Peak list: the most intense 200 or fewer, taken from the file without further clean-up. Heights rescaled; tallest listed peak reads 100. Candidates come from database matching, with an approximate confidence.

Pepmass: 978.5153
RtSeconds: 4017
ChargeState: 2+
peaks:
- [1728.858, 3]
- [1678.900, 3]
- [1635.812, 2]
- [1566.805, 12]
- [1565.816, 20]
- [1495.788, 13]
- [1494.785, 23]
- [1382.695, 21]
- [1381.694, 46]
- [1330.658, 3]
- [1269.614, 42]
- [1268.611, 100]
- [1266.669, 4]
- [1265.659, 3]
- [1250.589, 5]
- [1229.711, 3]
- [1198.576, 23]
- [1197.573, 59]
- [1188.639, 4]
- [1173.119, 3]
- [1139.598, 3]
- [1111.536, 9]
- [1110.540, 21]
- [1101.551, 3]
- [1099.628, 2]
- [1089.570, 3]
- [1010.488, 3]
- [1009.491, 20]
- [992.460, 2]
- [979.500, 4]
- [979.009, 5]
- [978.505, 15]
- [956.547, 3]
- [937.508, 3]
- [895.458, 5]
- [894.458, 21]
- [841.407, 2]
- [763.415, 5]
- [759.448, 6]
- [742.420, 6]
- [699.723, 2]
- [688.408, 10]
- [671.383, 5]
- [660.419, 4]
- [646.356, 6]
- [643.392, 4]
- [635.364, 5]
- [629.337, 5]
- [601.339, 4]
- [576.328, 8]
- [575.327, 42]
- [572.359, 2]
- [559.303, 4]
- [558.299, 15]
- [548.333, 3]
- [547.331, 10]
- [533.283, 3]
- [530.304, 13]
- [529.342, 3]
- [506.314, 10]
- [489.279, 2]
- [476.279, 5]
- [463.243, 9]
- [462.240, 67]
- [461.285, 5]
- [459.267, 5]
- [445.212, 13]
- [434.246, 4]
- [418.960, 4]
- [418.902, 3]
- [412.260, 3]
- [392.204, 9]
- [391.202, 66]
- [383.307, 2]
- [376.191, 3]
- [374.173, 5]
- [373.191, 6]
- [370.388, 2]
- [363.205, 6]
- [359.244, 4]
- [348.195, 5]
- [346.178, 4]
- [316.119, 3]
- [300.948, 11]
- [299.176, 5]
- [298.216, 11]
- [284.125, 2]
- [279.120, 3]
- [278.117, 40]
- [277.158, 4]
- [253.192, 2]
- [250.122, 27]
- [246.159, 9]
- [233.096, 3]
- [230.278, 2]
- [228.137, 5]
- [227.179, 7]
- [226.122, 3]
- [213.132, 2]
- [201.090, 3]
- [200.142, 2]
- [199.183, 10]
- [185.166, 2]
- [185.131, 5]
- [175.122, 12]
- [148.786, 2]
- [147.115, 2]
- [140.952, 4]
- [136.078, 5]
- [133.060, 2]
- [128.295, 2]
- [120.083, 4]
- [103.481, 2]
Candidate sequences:
- NYLALIASTDMQEFLAR - almost certain, 99%
PTMs: none | Chemical formula: C87H138N22O27S | Error: +17.3 ppm | Explained intensity: 83% | Backbone bonds with an ion: 15 of 16 | Neutral mass: 1955.016 Da
Interpreted peaks: y1 = 175.122, y2 = 246.159, y3 = 359.244, y4 = 506.314, y5 = 635.364, y6 = 763.415, y7 = 894.458, y8 = 1009.491, y9 = 1110.540, y10 = 1197.573, y11 = 1268.611, y12 = 1381.694, y13 = 1494.785, y14 = 1565.816, y15 = 1678.900, b2 = 278.117, b3 = 391.202, b4 = 462.240, b5 = 575.327, b6 = 688.408, b7 = 759.448, y8-NH3 = 992.460, y11-H2O = 1250.589, b3-H2O = 373.191, b3-NH3 = 374.173, b4-NH3 = 445.212, b5-NH3 = 558.299, b6-NH3 = 671.383, b7-NH3 = 742.420, a2 = 250.122, a3 = 363.205, a4 = 434.246, a5 = 547.331, a6 = 660.419, prec++ = 978.505, LA internal = 185.131, LI-CO internal = 199.183, LI internal = 227.179, YL internal = 277.158, LAL internal = 298.216, YLA internal = 348.195, YLAL internal = 461.285, F immonium = 120.083, Y immonium = 136.078, b2 isotope = 279.120, b3 isotope = 392.204, b4 isotope = 463.243, a5 isotope = 548.333, b5-NH3 isotope = 559.303, b5 isotope = 576.328, y7 isotope = 895.458, prec++ isotope = 979.009, y8 isotope = 1010.488, y9 isotope = 1111.536, y10 isotope = 1198.576, y11 isotope = 1269.614, y12 isotope = 1382.695, y13 isotope = 1495.788

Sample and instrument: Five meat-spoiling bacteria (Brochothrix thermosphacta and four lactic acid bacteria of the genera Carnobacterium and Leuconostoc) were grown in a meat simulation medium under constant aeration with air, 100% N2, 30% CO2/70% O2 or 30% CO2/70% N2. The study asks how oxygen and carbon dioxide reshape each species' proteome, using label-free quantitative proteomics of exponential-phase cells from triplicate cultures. Sample details: material: bacterial cells; medium: meat simulation medium; time: exponential growth phase. The protease used was trypsin. The fragmentation method was HCD, and the measurements were made on Q Exactive HF-X.